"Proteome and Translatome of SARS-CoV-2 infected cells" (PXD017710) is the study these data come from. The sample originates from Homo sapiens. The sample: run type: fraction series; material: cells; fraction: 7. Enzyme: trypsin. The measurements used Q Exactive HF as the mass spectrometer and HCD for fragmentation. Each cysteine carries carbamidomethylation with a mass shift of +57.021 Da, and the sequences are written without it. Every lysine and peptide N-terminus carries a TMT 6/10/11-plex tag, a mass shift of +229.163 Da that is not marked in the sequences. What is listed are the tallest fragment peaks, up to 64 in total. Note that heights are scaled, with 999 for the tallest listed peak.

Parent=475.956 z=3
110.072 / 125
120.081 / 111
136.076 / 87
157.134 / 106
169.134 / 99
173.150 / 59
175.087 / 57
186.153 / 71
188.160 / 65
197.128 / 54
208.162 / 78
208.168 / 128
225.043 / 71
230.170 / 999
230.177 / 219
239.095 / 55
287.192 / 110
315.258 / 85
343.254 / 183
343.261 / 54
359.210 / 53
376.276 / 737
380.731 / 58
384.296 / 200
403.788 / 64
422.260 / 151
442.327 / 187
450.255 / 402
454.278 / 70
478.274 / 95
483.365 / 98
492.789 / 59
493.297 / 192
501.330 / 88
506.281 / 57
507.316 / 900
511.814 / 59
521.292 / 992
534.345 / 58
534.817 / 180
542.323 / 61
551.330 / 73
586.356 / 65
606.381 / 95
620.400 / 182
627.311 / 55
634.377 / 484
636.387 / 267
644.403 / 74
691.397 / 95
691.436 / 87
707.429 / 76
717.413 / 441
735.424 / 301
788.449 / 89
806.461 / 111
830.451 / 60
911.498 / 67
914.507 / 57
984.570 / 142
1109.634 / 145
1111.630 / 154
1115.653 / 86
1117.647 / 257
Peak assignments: 230.17 intact tag, 521.29 b3, 507.32 y2, 376.28 y1, 634.38 b4, 717.41 b5-H2O, 450.26 b2, 735.42 b5, 493.30 a3, 620.40 y3, 422.26 a2, 806.46 b6, 287.19 b1, 606.38 a4, 788.45 b6-H2O, 136.08 imm. Y, 691.44 y4, 707.43 a5
Top candidate: GYALTAIMK (60%); or GYALTALMK (35%)
Observed mass: 1424.846 Da